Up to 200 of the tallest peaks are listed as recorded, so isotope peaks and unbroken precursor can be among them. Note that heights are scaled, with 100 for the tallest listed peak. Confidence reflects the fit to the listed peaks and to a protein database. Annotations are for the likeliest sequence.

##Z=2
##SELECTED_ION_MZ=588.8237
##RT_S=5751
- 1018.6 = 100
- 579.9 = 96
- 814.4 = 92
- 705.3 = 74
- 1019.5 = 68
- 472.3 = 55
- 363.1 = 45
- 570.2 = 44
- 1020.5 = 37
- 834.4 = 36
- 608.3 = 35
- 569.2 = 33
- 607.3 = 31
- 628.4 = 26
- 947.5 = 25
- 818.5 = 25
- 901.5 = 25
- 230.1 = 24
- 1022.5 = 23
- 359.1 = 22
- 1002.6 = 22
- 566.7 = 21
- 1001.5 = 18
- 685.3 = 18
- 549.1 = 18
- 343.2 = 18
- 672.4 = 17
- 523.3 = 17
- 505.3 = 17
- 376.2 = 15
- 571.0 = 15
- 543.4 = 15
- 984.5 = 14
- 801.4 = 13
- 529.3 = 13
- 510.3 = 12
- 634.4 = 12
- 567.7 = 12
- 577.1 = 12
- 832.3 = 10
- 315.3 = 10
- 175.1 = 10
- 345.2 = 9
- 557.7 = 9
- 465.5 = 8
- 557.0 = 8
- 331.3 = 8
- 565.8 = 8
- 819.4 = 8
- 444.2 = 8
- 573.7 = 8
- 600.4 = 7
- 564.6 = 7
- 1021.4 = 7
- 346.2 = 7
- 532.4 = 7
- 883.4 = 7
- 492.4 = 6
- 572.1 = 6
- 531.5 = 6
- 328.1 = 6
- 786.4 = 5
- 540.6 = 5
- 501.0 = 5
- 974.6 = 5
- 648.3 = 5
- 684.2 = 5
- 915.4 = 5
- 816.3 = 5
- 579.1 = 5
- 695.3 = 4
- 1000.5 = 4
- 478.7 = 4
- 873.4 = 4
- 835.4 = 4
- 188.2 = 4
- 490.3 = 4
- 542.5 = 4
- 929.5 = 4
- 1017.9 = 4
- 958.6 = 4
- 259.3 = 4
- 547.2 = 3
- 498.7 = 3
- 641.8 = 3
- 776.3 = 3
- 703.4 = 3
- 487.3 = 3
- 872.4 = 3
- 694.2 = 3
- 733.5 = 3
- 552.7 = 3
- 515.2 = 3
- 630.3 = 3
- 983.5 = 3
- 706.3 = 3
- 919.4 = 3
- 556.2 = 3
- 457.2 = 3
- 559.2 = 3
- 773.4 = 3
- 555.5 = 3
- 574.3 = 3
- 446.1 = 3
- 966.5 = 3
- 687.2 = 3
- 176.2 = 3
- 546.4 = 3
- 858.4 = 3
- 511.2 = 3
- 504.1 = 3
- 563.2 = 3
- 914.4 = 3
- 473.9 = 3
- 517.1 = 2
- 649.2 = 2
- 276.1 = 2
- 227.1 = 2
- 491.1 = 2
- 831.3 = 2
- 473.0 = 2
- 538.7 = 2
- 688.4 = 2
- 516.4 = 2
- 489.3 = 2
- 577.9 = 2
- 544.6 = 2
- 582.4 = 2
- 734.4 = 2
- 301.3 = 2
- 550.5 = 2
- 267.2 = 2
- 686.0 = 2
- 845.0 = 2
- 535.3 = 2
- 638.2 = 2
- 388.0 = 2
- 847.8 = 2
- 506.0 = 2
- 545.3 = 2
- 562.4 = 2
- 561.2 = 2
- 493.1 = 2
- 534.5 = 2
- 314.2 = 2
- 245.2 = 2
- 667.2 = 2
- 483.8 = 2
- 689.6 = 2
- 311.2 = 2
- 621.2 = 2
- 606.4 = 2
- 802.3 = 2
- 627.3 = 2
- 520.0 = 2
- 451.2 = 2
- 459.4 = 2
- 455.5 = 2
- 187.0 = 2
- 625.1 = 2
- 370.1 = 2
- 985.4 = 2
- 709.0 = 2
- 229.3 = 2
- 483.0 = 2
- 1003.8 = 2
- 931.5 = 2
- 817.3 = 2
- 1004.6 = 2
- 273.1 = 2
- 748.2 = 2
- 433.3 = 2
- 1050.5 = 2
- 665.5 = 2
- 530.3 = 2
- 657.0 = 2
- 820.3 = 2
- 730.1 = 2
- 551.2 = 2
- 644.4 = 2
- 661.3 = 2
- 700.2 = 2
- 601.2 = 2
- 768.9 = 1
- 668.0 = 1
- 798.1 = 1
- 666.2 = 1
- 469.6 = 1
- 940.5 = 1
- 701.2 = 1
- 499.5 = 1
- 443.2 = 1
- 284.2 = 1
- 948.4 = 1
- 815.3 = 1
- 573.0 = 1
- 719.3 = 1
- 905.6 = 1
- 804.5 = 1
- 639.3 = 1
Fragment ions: 175.1 y1 | 276.1 y2 | 363.1 y3 | 549.1 y5 | 648.3 y6 | 705.3 y7 | 834.4 y8 | 343.2 b1 | 472.3 b2 | 529.3 b3 | 628.4 b4 | 685.3 b5 | 814.4 b6 | 901.5 b7 | 1002.6 b8 | 345.2 y3-18 | 630.3 y6-18 | 816.3 y8-18 | 883.4 b7-18 | 984.5 b8-18 | 315.3 a1 | 444.2 a2 | 579.9 precursor-18^2+ | 530.3 b3 isotope | 649.2 y6 isotope | 706.3 y7 isotope | 815.3 b6 isotope | 835.4 y8 isotope | 985.4 b8-18 isotope | 1003.8 b8 isotope
Candidate: [TMT6plex]-LEGVGESTR, 0.99
Chemical formula: C46[13C]4H86N13[15N]O18; Monoisotopic mass: 1175.6349 Da; Bonds covered: 8 of 8; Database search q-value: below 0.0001; From protein: NADPH:adrenodoxin oxidoreductase, mitochondrial (Fdxr, P56522); Organism: Rattus norvegicus

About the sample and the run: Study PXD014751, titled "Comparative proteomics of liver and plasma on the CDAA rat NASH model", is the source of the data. The sample comes from Rattus norvegicus. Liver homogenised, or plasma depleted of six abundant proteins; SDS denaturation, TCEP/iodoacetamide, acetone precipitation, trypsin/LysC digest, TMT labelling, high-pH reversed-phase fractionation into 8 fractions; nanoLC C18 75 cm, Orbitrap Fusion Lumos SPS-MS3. Recorded for this sample: strain: Han Wistar (RjHan:WI); time: 12 weeks on diet; diet: CDAA and CSAA animals mixed in one TMT plex. Digestion enzyme: trypsin. Mass spectrometer: Orbitrap Fusion Lumos. Fragmentation method: CID. The fragment scans are low resolution (about ±0.5 m/z).